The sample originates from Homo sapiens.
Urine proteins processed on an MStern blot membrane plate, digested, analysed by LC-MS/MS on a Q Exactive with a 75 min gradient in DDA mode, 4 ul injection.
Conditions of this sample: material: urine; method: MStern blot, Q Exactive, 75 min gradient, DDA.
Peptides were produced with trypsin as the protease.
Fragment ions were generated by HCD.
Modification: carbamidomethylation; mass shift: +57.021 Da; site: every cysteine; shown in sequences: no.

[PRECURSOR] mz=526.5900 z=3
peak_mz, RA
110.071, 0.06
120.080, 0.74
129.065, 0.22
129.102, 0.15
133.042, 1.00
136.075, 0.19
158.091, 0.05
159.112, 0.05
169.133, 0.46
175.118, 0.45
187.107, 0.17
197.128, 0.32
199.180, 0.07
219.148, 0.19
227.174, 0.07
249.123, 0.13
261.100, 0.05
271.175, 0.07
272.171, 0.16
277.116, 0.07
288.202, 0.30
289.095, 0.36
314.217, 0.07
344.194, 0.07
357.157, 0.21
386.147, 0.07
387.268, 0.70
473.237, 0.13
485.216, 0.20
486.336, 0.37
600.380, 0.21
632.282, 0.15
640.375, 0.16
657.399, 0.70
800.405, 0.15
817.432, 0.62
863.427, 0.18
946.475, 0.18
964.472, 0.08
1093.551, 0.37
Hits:
- GACPVFECGNVVLR (99%)
PTMs: only the fixed ones
Monoisotopic mass: 1576.7490 Da
Precursor error: -0.5 ppm
Cleavages seen: 12 of 13
Source protein: Hepatitis A virus cellular receptor 2 (HAVCR2, Q8TDQ0)
Residues: 56-69
Species: Homo sapiens
Observed mass: 1576.748 Da
Residues whose order the peaks leave open: G1-A2
Annotated peaks: 120.080 imm(F), 129.065 b2, 133.042 imm(C(cam)), 158.091 y1-NH3, 169.133 int PV-CO, 175.118 y1, 197.128 int PV, 249.123 int FE-CO, 261.100 a3, 271.175 y2-NH3, 277.116 int FE, 288.202 y2, 289.095 b3, 344.194 int PVF, 357.157 int CPV, 386.147 b4, 387.268 y3, 473.237 int PVFE, 485.216 b5, 486.336 y4, 600.380 y5, 632.282 b6, 640.375 y6-NH3, 657.399 y6, 800.405 y7-NH3, 817.432 y7, 946.475 y8, 1093.551 y9